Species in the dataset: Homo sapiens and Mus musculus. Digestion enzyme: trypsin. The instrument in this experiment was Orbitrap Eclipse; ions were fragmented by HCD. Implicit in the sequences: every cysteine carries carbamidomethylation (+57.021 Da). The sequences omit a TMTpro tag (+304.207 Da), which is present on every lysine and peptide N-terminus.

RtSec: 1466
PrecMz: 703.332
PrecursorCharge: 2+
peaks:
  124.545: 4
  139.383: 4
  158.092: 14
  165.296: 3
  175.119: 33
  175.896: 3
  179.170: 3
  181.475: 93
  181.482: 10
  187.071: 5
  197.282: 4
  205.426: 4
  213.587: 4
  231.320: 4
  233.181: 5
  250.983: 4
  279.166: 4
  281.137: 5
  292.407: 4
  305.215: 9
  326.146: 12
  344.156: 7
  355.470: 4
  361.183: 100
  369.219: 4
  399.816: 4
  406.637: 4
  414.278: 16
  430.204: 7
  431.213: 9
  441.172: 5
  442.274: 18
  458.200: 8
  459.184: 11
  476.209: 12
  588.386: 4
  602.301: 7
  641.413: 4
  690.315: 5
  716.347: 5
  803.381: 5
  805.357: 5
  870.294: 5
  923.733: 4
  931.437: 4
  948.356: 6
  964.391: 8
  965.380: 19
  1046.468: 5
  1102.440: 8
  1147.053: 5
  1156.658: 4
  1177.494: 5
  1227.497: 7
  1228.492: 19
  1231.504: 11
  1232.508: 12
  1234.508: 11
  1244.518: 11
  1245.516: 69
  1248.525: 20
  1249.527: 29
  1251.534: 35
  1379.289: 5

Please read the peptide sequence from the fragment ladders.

The precursor ion (m/z 703.332, charge 2+) has a neutral mass of 1404.649 Da.

From a start of water plus a proton (19.018), the y ions read from the C-terminal end:
y1 175.119: +156.101 = R
y? 361.183: +186.064 = a gap (could be W, or A + D, or E + G, in either order)
y? 690.315: +329.132 = unidentified residues
y? 964.391: +274.076 = a gap (could be C(+57.02) + N, in either order)
Mass difference, last y ion to MH+: 441.27 = H with the terminal +304.21

Here is the b series, read from the N-terminus and starting from a proton (1.007):
b1 442.274: +441.267 = H with the terminal +304.21
b2 602.301: +160.027 = C(+57.02)
b3 716.347: +114.046 = N
b4 803.381: +87.034 = S
b5 931.437: +128.056 = Q

b 931.437 plus y 361.183 differs from the neutral mass plus two protons by 114.04 = N

Reading, N- to C-terminus: HCNSQN(186.064 Da)R (unresolved stretches are given as masses).

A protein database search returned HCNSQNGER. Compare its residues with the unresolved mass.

The gap of 186.064 is GE, calculated 186.064.
Peptide mass: 1404.649 Da (calculated).

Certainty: almost certain
Interpreted peaks:
| m/z | ion |
|---|---|
| 158.092 | y1-NH3 |
| 175.119 | y1 |
| 305.215 | intact tag |
| 344.156 | y3-NH3 |
| 361.183 | y3 |
| 414.278 | a1 |
| 442.274 | b1 |
| 458.200 | y4-NH3 |
| 602.301 | b2 |
| 690.315 | y6 |
| 716.347 | b3 |
| 803.381 | b4 |
| 931.437 | b5 |
| 964.391 | y8 |